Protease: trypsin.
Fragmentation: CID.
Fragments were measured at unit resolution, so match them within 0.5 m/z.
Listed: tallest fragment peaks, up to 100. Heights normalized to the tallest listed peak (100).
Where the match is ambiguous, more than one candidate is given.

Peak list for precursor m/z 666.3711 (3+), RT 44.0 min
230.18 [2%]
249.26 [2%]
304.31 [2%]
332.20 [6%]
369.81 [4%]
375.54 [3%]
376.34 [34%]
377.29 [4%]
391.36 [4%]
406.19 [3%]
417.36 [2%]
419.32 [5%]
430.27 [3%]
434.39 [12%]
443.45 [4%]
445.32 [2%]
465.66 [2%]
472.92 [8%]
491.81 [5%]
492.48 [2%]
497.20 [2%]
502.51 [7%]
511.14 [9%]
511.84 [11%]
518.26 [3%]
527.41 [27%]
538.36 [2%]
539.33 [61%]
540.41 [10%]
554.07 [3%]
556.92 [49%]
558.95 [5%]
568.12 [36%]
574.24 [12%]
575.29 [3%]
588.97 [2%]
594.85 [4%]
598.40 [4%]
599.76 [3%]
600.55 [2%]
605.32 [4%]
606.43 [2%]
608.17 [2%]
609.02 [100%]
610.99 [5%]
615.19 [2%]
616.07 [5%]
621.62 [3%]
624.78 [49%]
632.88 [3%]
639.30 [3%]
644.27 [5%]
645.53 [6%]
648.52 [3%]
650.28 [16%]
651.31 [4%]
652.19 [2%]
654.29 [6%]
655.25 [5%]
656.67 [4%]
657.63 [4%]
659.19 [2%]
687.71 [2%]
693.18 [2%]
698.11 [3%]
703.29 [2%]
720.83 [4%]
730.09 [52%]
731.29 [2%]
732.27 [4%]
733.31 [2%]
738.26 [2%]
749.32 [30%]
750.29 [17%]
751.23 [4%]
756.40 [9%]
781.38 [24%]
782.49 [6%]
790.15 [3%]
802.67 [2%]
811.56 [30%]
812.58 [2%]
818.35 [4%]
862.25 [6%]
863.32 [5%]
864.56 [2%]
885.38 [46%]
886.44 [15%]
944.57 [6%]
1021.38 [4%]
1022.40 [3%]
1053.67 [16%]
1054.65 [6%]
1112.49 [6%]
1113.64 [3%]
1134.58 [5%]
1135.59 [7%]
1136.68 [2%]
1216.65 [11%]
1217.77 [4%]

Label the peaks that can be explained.
| m/z | ion |
|---|---|
| 376.34 | y1 |
| 377.29 | y1 M+1 |
| 430.27 | b2 |
| 434.39 | b7-H2O 2+ |
| 527.41 | b3 or b9 2+ |
| 539.33 | y2 |
| 540.41 | y2 M+1 |
| 556.92 | y7 2+ |
| 598.40 | b4 |
| 609.02 | b10 2+ |
| 650.28 | y3-H2O |
| 730.09 | b12 2+ |
| 756.40 | b6 |
| 781.38 | y4 |
| 782.49 | y4 M+1 |
| 811.56 | b13 2+ |
| 885.38 | b7 |
| 886.44 | b7 M+1 |
| 944.57 | y5 |
| 1053.67 | b9 |
| 1054.65 | b9 M+1 |
| 1112.49 | y7 |
| 1113.64 | y7 M+1 |
| 1216.65 | b10 |
| 1217.77 | b10 M+1 |

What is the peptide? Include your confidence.
[TMT6plex]-ISPAGTEPAYIEYK[TMT6plex] (confidence 0.99)

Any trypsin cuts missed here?
The peptide contains none.

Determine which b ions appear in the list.
b2, b4, b6, b7, b9, b10, b12 and b13.

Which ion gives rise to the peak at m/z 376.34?
The peak at m/z 376.34 belongs to y1, i.e. the last residue (K), charge 1+.